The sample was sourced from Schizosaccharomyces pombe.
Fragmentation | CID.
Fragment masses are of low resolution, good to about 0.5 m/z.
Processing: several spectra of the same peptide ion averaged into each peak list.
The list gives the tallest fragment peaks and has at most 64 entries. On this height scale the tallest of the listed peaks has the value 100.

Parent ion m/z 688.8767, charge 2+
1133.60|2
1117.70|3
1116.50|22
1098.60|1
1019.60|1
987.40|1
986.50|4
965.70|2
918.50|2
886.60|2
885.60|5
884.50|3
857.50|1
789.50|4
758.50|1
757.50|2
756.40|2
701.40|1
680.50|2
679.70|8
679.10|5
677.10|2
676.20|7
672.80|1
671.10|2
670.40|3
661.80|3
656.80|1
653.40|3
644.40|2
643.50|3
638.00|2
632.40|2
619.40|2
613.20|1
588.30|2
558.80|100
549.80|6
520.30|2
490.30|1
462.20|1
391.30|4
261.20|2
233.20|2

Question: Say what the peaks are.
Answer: 391.30 (y3), 520.30 (y4), 619.40 (y5), 789.50 (y7), 918.50 (y8), 1116.50 (y10), 558.80 (y10++), 261.20 (b2), 701.40 (b6), 857.50 (b8), 986.50 (b9), 1133.60 (b10), 549.80 (y10-H2O++), 679.70 (precursor-H2O++), 987.40 (b9 isotope), 1117.70 (y10 isotope)

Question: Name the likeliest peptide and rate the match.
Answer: LFPTEIGVEFPK
Conf.: 99%

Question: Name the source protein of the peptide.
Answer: Maintenance of ploidy protein mob1 (mob1, O94360), residues 129 to 140.

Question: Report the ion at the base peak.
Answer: m/z 558.80 = y10++; the last 10 residues (PTEIGVEFPK), charge 2+.

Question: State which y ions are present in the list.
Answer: y3, y4, y5, y7, y8 and y10.